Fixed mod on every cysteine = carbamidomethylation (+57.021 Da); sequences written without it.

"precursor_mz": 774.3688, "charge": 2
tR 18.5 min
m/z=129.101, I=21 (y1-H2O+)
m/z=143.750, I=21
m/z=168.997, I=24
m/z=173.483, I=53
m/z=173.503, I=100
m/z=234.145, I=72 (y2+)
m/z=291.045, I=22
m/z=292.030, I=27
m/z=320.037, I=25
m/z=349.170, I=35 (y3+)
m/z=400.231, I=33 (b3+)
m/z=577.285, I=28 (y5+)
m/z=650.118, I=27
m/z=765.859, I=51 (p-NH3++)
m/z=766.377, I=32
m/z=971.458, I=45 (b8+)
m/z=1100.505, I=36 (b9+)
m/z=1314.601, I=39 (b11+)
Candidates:
1. RKDNLNDDEVDSK | 90%
Modified residues: none | Chemical formula: C61H102N20O27 | Protein match: Tyrosine-protein kinase Lyn (Lyn, P25911) | Location: 8-20 | Taxon: Mus musculus

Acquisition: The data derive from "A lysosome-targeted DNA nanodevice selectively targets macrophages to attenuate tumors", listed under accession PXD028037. Derived from Mus musculus. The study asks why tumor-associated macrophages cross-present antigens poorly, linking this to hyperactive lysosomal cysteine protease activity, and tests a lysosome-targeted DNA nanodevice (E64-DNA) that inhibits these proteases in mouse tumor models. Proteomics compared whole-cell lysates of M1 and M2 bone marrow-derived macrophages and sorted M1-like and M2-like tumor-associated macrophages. Proteolysis was carried out with trypsin. Fragmentation: HCD; instrument: Orbitrap Fusion Lumos.